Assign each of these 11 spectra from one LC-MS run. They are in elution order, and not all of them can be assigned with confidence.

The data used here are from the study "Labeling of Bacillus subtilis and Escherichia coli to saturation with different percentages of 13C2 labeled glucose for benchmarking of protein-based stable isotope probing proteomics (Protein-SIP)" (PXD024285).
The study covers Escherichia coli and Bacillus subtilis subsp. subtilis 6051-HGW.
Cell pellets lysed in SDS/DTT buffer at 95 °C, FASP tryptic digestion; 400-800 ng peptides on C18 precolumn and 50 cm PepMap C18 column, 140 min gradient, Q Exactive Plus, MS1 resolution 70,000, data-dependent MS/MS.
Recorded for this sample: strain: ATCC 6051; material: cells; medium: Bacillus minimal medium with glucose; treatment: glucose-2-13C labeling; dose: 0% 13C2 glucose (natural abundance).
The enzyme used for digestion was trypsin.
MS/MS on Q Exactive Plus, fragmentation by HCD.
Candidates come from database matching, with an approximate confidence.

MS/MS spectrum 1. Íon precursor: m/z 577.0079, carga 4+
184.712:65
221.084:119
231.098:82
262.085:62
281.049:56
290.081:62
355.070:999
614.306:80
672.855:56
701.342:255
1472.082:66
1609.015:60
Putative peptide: C(+57.02)ETEGNPHTHEAGALSMAHAGK (60%); something else (40%)
Fragment annotation: y6+ 614.306, y7+ 701.342, b2+ 290.081, a2+ 262.085

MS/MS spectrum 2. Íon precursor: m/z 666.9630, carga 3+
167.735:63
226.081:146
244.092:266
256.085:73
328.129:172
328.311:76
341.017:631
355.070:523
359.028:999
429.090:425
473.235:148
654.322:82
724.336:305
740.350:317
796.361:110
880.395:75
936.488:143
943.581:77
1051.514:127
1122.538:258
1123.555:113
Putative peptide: ENFEGDGQADLVNHGGPDK (90%)
Modifications: none
Theoretical neutral mass: 1997.8715 Da
Cleavages seen: 7 of 18
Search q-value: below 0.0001
Fragment annotation: y5+ 473.235, y7+ 724.336, y9+ 936.488, y10+ 1051.514, y13++ 654.322, y15++ 740.350, b2+ 244.092, b2-H2O+ 226.081

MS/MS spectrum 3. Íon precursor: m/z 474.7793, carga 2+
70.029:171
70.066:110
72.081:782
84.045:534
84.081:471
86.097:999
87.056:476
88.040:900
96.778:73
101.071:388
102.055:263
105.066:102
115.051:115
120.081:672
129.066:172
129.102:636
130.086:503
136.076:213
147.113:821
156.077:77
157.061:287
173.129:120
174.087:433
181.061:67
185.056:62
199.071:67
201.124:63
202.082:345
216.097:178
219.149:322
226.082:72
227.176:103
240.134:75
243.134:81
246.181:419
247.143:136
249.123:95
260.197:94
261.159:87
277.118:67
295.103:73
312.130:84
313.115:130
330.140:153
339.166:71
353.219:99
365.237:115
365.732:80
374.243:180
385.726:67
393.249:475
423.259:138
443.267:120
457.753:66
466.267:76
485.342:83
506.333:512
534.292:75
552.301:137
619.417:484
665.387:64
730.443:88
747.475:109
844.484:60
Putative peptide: NSQILFVK (99%)
Modifications: none
Theoretical neutral mass: 947.5440 Da
Cleavages seen: 6 of 7
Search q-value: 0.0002
Fragment annotation: y1+ 147.113, y2+ 246.181, y3+ 393.249, y4+ 506.333, y5+ 619.417, y6+ 747.475, y6++ 374.243, b2+ 202.082, b3+ 330.140, y1-H2O+ 129.102, y1-NH3+ 130.086, y6-NH3+ 730.443, y6-NH3++ 365.732, b2-NH3+ 185.056, b3-H2O+ 312.130, b3-NH3+ 313.115, a1+ 87.056, a2+ 174.087, p-NH3++ 466.267, internal SQ 216.097, internal FV-CO 219.149, internal IL 227.176, internal FV 247.143, internal LF 261.159, V immonium 72.081, Q-NH3 immonium 84.045, K-NH3 immonium 84.081, L/I immonium 86.097, Q immonium 101.071, F immonium 120.081

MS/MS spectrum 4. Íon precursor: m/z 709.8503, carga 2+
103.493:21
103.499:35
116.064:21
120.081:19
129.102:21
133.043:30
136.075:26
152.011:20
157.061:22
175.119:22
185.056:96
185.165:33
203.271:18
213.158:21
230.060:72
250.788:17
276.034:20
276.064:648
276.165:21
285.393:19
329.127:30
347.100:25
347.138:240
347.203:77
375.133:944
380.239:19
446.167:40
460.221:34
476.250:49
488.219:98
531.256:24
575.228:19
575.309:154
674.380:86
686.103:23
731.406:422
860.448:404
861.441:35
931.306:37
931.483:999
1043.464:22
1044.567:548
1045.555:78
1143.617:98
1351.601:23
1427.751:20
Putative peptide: C(+57.02)DVIAEGVVEATR (99%)
Modifications: carbamidomethylation on C1
Theoretical neutral mass: 1417.6871 Da
Cleavages seen: 11 of 12
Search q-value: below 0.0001
Fragment annotation: y1+ 175.119, y2+ 276.165, y3+ 347.203, y4+ 476.250, y5+ 575.309, y6+ 674.380, y7+ 731.406, y8+ 860.448, y9+ 931.483, y10+ 1044.567, y11+ 1143.617, b2+ 276.064, b3+ 375.133, b4+ 488.219, a1+ 133.043, a3+ 347.138, a4+ 460.221, internal VI-CO 185.165, internal VI 213.158

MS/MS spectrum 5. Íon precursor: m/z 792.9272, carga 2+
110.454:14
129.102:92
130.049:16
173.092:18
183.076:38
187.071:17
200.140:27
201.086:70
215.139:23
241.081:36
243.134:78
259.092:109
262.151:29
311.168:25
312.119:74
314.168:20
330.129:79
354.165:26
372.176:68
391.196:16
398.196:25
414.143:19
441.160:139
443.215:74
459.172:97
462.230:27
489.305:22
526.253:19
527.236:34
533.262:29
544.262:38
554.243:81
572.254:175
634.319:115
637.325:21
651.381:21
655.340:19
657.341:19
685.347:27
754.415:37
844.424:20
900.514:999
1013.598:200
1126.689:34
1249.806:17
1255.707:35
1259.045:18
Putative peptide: EAEELIPNVTTAAVK (90%)
Modifications: none
Theoretical neutral mass: 1583.8407 Da
Cleavages seen: 6 of 14
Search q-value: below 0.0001
Fragment annotation: y5+ 489.305, y9+ 900.514, y10+ 1013.598, y11+ 1126.689, y12+ 1255.707, b2+ 201.086, b3+ 330.129, b4+ 459.172, b5+ 572.254, b6+ 685.347, y1-H2O+ 129.102, b2-H2O+ 183.076, b3-H2O+ 312.119, b4-H2O+ 441.160, b5-H2O+ 554.243, a2+ 173.092, a5+ 544.262, a6+ 657.341, internal EL-CO 215.139, internal EE-H2O 241.081, internal EL 243.134, internal EE 259.092, internal PNV 311.168, internal EEL-H2O 354.165, internal EEL 372.176, internal AEEL 443.215

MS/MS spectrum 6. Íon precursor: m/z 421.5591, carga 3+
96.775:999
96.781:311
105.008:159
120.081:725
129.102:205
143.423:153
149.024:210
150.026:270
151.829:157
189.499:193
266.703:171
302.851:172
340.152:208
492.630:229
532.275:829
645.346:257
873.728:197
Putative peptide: ELDFLLAENAK (60%); something else (40%)
Fragment annotation: y5+ 532.275, y6+ 645.346, y1-H2O+ 129.102, b3-H2O+ 340.152, F immonium 120.081

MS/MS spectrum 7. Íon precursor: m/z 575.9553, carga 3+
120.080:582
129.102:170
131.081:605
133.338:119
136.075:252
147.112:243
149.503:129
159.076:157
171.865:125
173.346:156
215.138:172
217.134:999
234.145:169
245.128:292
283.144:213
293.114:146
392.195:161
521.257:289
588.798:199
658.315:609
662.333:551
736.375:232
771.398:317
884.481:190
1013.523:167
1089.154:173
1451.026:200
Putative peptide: SAPFFYEILHSEASK (99%)
Modifications: none
Theoretical neutral mass: 1724.8410 Da
Cleavages seen: 10 of 14
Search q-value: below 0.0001
Fragment annotation: y1+ 147.112, y2+ 234.145, y5+ 521.257, y6+ 658.315, y7+ 771.398, y8+ 884.481, y9+ 1013.523, y10++ 588.798, y11++ 662.333, b2+ 159.076, y1-H2O+ 129.102, a2+ 131.081, internal PF-CO 217.134, internal PF 245.128, internal YE 293.114, internal PFF 392.195, F immonium 120.080, Y immonium 136.075

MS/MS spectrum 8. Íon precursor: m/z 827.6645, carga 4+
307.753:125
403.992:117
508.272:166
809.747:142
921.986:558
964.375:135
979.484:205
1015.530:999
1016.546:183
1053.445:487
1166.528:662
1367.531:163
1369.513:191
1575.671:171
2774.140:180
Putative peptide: DQSDLHIDELLADPFGGNIEIPGSEAVKAEK (60%); something else (40%)
Fragment annotation: y10+ 1015.530, y10++ 508.272, y18++ 921.986, y19++ 979.484, b9+ 1053.445, b10+ 1166.528

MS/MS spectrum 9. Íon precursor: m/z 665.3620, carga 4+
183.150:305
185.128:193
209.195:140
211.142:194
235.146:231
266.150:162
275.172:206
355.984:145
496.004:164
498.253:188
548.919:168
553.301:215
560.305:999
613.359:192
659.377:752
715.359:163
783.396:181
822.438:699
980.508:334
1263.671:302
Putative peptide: AIADVTIIPIGTETPSVSAYVADVQK (90%)
Modifications: none
Theoretical neutral mass: 2657.4164 Da
Cleavages seen: 7 of 25
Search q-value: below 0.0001
Fragment annotation: y2+ 275.172, y5+ 560.305, y6+ 659.377, y7+ 822.438, y9+ 980.508, y12+ 1263.671, b2+ 185.128, b6-H2O+ 553.301, internal PIGTE 498.253

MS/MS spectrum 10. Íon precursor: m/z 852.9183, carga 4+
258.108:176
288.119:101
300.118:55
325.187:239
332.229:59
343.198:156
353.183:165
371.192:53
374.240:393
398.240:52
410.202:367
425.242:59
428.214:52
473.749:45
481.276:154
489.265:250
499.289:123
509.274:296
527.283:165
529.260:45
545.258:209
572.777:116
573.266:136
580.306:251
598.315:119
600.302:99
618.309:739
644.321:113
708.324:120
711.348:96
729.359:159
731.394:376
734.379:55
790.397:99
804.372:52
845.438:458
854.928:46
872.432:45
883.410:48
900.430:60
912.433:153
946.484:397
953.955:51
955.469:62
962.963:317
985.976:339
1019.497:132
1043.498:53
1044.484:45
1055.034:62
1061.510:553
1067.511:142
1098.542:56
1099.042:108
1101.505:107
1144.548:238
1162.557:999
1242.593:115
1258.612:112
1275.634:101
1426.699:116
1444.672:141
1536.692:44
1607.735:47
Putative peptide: EAGLGVAMGNAQDIVKETADYITDTNIEDGVAK (99%)
Modifications: none
Theoretical neutral mass: 3407.6402 Da
Cleavages seen: 18 of 32
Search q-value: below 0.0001
Fragment annotation: y4+ 374.240, y5+ 489.265, y6+ 618.309, y7+ 731.394, y8+ 845.438, y9+ 946.484, y9++ 473.749, y10+ 1061.510, y11+ 1162.557, y12+ 1275.634, b3+ 258.108, b4+ 371.192, b5+ 428.214, b6+ 527.283, b7+ 598.315, b8+ 729.359, b10+ 900.430, b15+ 1426.699, b20++ 985.976, b21++ 1067.511, y6-H2O+ 600.302, y10-H2O+ 1043.498, y10-NH3+ 1044.484, y11-H2O+ 1144.548, y11-H2O++ 572.777, y11-NH3++ 573.266, y12-NH3+ 1258.612, y14-NH3+ 1536.692, y15-NH3+ 1607.735, y15-NH3++ 804.372, b4-H2O+ 353.183, b5-H2O+ 410.202, b6-H2O+ 509.274, b7-H2O+ 580.306, b8-H2O+ 711.348, a4+ 343.198, a6+ 499.289, a10+ 872.432, internal TAD 288.119

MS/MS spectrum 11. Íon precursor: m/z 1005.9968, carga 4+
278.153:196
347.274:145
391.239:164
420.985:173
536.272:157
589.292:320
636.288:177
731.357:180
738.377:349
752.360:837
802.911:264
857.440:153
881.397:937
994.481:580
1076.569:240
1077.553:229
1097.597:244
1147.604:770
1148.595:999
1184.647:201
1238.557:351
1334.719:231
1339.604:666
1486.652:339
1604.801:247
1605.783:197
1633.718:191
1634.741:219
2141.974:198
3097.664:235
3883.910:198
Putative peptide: LISLYHEQLSYGAEIVELTDLFFTDEIEYNQEAK (90%)
Modifications: none
Theoretical neutral mass: 4019.9568 Da
Cleavages seen: 12 of 33
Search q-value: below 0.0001
Fragment annotation: y5+ 589.292, y6+ 752.360, y7+ 881.397, y8+ 994.481, y10+ 1238.557, y11+ 1339.604, y12+ 1486.652, y13+ 1633.718, b9+ 1097.597, b10+ 1184.647, b13++ 738.377, b14+ 1604.801, b14++ 802.911